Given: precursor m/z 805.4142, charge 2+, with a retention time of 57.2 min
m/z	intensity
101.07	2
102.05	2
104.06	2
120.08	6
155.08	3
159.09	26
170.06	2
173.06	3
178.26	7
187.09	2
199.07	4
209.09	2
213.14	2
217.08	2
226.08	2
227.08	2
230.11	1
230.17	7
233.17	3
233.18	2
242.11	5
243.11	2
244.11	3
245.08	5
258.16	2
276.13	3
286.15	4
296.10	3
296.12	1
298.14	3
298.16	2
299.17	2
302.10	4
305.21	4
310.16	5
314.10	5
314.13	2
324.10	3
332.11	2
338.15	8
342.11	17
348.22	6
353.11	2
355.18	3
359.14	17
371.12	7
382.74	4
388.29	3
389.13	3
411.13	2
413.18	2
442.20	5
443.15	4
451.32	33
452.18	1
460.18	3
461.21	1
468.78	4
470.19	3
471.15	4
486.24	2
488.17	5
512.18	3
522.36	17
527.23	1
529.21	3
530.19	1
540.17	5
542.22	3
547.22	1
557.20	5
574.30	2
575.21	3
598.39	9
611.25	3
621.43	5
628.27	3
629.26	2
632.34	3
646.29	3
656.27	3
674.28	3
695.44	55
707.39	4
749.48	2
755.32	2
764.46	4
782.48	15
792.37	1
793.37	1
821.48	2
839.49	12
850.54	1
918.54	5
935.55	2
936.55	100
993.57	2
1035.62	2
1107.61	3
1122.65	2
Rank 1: WGDESVPGSPFK(tmtpro) (confidence 99%)
Modified residues: a TMTpro tag on K12
Error: +1.9 ppm
Intensity explained: 63%
Bond coverage: 10 of 11
Protein match: Filamin-C (Flnc, Q8VHX6)
Position in protein: 2711-2722
Protein's organism: Mus musculus
Ion assignments: {"451.32": "y1", "598.39": "y2", "695.44": "y3", "782.48": "y4", "839.49": "y5", "936.55": "y6", "468.78": "y6 2+", "1035.62": "y7", "1122.65": "y8", "244.11": "b2", "359.14": "b3", "488.17": "b4", "575.21": "b5", "674.28": "b6", "764.46": "y4-H2O", "821.48": "y5-H2O", "918.54": "y6-H2O", "557.20": "b5-H2O", "656.27": "b6-H2O", "460.18": "a4", "547.22": "a5", "646.29": "a6", "155.08": "int(PG)", "173.06": "int(GD)", "199.07": "int(ES-H2O)", "217.08": "int(ES)", "242.11": "int(PGS)", "245.08": "int(DE)", "302.10": "int(GDE)", "314.10": "int(DES-H2O)", "332.11": "int(DES)", "389.13": "int(GDES)", "486.24": "int(PGSPF)", "102.05": "E immonium", "120.08": "F immonium", "159.09": "W immonium", "305.21": "whole tag"}

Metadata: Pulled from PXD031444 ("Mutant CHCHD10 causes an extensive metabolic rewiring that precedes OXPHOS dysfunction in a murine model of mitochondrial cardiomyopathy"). Sample origin: Mus musculus. The sample: material: heart. The protease here was trypsin. Data were collected with HCD fragmentation on Orbitrap Fusion Lumos.